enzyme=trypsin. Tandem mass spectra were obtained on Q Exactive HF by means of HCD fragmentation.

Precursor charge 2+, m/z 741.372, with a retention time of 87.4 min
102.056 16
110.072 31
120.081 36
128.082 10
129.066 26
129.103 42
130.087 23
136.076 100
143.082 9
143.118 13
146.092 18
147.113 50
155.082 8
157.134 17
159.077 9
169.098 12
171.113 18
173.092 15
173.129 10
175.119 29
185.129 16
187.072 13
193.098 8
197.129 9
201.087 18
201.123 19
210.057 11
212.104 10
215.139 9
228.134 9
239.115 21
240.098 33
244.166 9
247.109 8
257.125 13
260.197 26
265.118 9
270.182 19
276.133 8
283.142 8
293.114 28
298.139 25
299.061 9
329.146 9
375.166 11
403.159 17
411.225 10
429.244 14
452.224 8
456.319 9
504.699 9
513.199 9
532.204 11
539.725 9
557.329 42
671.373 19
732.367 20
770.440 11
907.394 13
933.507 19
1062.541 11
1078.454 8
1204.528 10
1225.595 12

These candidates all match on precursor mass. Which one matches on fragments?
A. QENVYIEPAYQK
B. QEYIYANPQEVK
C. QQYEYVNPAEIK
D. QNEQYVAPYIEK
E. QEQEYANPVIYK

C; QQYEYVNPAEIK. The number of matched b and y ions is 1 for A, 1 for B, 8 for C, 1 for D and 1 for E.

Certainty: 0.99
Explained peaks: 102.06 [E immonium], 129.10 [y1-18], 130.09 [y1-17], 136.08 [Y immonium], 147.11 [y1], 169.10 [int(PA)], 173.09 [int(AE-28)], 201.09 [int(AE)], 212.10 [int(NP)], 239.12 [b2-18], 240.10 [b2-17], 257.13 [b2], 260.20 [y2], 265.12 [int(YE-28)], 283.14 [int(NPA)], 293.11 [int(YE)], 298.14 [int(PAE)], 403.16 [b3-17], 411.23 [int(PAEI)], 532.20 [b4-17], 557.33 [y5], 671.37 [y6], 732.37 [prec-18^2+], 770.44 [y7], 907.39 [b7-18], 933.51 [y8], 1062.54 [y9], 1204.53 [b10-18]